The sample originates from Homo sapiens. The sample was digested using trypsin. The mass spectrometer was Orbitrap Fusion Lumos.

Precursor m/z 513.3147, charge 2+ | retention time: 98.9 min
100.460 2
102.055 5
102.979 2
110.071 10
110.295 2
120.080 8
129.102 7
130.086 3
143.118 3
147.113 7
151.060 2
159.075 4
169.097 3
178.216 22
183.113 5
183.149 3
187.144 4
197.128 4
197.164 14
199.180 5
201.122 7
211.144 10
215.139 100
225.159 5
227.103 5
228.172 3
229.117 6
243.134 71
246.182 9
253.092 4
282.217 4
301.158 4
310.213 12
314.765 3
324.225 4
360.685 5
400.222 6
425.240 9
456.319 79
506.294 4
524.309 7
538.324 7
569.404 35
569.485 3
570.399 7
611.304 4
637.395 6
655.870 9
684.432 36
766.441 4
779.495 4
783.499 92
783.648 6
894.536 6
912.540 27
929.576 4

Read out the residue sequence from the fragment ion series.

Neutral precursor mass: 1024.615 Da, from m/z 513.3147 at charge 2+.

Reading the y ions from the C-terminus, with water plus a proton (19.018) as the start:
y1 147.113: +128.095 = K
y2 246.182: +99.069 = V
y4 456.319: +210.137 = a gap that may be L/I + P (this step gives no order)
y5 569.404: +113.085 = L/I
y6 684.432: +115.028 = D
y7 783.499: +99.067 = V
y8 912.540: +129.041 = E
From the last y ion up to MH+: 113.08 = L/I

These singly charged ions give only part of the sequence: LEVDL[210.137]VK. Any L could be I.

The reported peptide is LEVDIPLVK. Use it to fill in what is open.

The gap of 210.137 is PL, calculated 210.137.
Its calculated mass is 1024.617 Da, and the precursor gives 1024.615.

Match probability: 99%
Labelled peaks:
* 102.055 = imm. E
* 129.102 = y1-H2O+
* 130.086 = y1-NH3+
* 147.113 = y1+
* 183.149 = int(IP-CO)
* 201.122 = int(EV-CO)
* 211.144 = int(IP)
* 215.139 = a2+
* 228.172 = y2-H2O+
* 229.117 = int(EV)
* 243.134 = b2+
* 246.182 = y2+
* 310.213 = int(PLV)
* 425.240 = int(VDIP)
* 456.319 = y4+
* 569.404 = y5+
* 684.432 = y6+
* 783.499 = y7+
* 894.536 = y8-H2O+
* 912.540 = y8+